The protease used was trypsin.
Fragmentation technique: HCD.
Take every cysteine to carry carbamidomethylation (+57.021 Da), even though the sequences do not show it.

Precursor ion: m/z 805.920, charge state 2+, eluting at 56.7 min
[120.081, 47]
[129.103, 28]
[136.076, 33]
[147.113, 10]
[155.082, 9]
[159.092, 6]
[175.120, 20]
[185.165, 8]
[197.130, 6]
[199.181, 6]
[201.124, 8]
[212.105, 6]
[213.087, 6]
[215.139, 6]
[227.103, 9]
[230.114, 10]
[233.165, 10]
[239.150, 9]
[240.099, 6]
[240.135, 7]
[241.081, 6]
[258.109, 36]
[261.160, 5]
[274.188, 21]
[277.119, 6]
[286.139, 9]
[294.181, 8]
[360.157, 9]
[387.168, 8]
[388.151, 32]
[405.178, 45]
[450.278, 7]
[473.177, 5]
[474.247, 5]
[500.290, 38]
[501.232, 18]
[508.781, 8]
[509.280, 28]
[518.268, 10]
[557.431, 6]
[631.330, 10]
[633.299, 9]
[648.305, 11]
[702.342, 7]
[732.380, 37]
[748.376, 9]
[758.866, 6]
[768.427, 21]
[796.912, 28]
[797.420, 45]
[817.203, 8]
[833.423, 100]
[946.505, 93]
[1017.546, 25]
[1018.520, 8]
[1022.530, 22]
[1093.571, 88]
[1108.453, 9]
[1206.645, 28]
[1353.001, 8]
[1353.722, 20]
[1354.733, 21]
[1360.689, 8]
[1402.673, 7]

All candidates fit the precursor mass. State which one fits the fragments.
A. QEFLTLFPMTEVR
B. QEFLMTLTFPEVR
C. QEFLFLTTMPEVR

Candidate C. How many b and y ions match? 9 for A, 9 for B and 13 for C.

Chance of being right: 0.99
Peak annotations: 175.120 y1, 274.188 y2, 500.290 y4, 631.330 y5, 732.380 y6, 833.423 y7, 946.505 y8, 1093.571 y9, 1206.645 y10, 1353.722 y11, 258.109 b2, 405.178 b3, 518.268 b4, 240.099 b2-H2O, 241.081 b2-NH3, 387.168 b3-H2O, 388.151 b3-NH3, 501.232 b4-NH3, 648.305 b5-NH3, 230.114 a2, 796.912 parent-H2O++, 197.130 internal LT-H2O, 215.139 internal LT, 227.103 internal PE, 233.165 internal FL-CO, 261.160 internal FL, 277.119 internal EF, 120.081 imm(F), 797.420 parent-H2O++ isotope, 1354.733 y11 isotope